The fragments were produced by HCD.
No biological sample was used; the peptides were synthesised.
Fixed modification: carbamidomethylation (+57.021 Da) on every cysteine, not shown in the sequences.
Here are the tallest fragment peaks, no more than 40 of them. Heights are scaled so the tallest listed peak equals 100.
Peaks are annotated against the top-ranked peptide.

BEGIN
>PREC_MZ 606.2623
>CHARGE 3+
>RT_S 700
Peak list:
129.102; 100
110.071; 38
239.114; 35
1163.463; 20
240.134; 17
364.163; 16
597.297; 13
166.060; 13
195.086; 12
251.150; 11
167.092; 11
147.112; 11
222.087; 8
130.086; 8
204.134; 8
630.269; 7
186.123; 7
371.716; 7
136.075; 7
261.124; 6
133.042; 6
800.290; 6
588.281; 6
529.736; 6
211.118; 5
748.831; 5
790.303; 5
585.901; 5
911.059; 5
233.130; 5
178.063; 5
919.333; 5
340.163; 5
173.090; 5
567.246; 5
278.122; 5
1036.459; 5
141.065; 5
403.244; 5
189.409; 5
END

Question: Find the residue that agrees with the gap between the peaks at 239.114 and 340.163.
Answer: The spacing comes out at 101.049. That corresponds to threonine (T), residue mass 101.048.

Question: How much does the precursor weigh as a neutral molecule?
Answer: Using (m/z − 1.00728) × 3, the mass is 1815.765 Da.

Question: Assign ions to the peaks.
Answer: 110.071 imm H | 129.102 y1-H2O | 130.086 y1-NH3 | 133.042 imm C(cam) | 147.112 y1 | 186.123 y2-H2O | 204.134 y2 | 211.118 a2 | 239.114 b2 | 340.163 b3 | 364.163 y3 | 630.269 y5 | 790.303 y6 | 919.333 y7 | 1163.463 y9

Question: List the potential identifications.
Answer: THTGEKPFECHECGK, confident, 99%

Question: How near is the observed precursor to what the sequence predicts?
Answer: That is an error of -1.0 ppm, since the calculated m/z is 606.2629.

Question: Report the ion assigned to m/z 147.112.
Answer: The peak at m/z 147.112 is assigned to y1, which represents the last residue (K), charge 1+.